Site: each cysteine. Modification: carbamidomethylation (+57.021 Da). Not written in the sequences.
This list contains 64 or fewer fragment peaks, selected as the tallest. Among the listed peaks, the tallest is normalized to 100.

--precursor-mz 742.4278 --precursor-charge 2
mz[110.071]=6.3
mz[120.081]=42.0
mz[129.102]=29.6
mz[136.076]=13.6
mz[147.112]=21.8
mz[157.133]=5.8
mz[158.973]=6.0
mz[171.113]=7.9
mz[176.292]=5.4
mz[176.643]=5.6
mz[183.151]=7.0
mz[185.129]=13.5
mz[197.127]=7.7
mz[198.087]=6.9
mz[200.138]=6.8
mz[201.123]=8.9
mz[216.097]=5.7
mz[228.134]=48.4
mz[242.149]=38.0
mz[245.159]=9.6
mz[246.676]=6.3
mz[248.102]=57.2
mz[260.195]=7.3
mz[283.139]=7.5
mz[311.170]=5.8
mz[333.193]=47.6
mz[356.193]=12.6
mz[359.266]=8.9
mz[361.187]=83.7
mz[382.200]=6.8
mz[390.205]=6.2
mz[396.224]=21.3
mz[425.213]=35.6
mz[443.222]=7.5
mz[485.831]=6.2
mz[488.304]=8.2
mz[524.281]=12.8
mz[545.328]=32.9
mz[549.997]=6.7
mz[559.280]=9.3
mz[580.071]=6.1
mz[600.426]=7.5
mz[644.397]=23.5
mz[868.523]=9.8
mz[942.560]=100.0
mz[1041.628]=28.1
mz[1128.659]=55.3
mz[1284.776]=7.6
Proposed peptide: (+43.01)-ALQSVGQIVGEVLK [85%]
Precursor error: +0.3 ppm | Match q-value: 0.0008 | From protein: AAA+ ATPase domain-containing protein (NEMVEDRAFT_v1g215693, A7SQ60) | Protein positions: 51-64 | Protein's organism: Nematostella vectensis | Neutral mass: 1482.841 Da | Stretches of unproven order: A1-L2, G6-I8
What each peak is: 129.102 is y1-H2O | 147.112 is y1 | 198.087 is internal QS-H2O | 200.138 is a2 | 216.097 is internal QS | 228.134 is b2 | 242.149 is internal LQ | 260.195 is y2 | 356.193 is b3 | 359.266 is y3 | 425.213 is b4-H2O | 443.222 is b4 | 488.304 is y4 | 524.281 is b5-H2O | 545.328 is y5 | 644.397 is y6 | 942.560 is y9 | 1041.628 is y10 | 1128.659 is y11

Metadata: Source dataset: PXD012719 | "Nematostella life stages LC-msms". The sample was sourced from Nematostella vectensis. Peptides were produced with trypsin as the protease. MS instrument: Q Exactive. The software merged each recognised isotope cluster into one peak at charge 1.